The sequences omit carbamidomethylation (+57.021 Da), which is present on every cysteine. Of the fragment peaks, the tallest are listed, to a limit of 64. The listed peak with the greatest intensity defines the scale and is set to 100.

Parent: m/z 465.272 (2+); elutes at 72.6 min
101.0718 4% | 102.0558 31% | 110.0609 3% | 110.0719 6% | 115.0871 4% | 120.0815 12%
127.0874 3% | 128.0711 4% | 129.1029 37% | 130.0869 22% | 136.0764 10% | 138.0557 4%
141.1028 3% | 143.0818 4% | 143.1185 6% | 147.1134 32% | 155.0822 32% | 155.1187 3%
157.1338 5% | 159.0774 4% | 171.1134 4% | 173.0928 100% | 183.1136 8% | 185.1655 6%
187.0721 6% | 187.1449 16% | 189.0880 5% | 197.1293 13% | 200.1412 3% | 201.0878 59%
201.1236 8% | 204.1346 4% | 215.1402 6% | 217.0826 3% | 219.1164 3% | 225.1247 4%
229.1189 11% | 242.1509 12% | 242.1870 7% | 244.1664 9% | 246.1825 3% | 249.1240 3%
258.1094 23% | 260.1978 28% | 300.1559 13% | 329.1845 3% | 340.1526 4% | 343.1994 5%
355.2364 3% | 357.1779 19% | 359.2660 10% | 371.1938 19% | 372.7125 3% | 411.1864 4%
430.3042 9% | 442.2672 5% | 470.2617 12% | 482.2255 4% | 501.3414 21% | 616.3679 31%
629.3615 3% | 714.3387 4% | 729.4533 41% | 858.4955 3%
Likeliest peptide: AELDAAVLK 99%
Intensity explained: 73%; Cleavages seen: 8 of 8; Order not shown by the fragments: none
Annotation: 147.1134 (y1+), 260.1978 (y2+), 359.2660 (y3+), 430.3042 (y4+), 501.3414 (y5+), 616.3679 (y6+), 729.4533 (y7+), 858.4955 (y8+), 201.0878 (b2+), 129.1029 (y1-H2O+), 130.0869 (y1-NH3+), 242.1870 (y2-H2O+), 411.1864 (b4-H2O+), 482.2255 (b5-H2O+), 173.0928 (a2+), 115.0871 (AA-CO internal), 143.0818 (AA internal), 143.1185 (AV-CO internal), 159.0774 (DA-CO internal), 171.1134 (AV internal), 187.0721 (DA internal), 201.1236 (LD-CO internal), 229.1189 (LD internal), 242.1509 (AAV internal), 258.1094 (DAA internal), 300.1559 (LDA internal), 355.2364 (AAVL internal), 357.1779 (DAAV internal), 371.1938 (LDAA internal), 102.0558 (E immonium)

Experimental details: Taxonomy: Homo sapiens. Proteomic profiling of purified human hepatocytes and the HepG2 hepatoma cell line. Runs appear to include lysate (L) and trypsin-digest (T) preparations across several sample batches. Experimental condition: method: Q Exactive, LC-MS/MS. The protease here was trypsin. The experiment used HCD for fragmentation.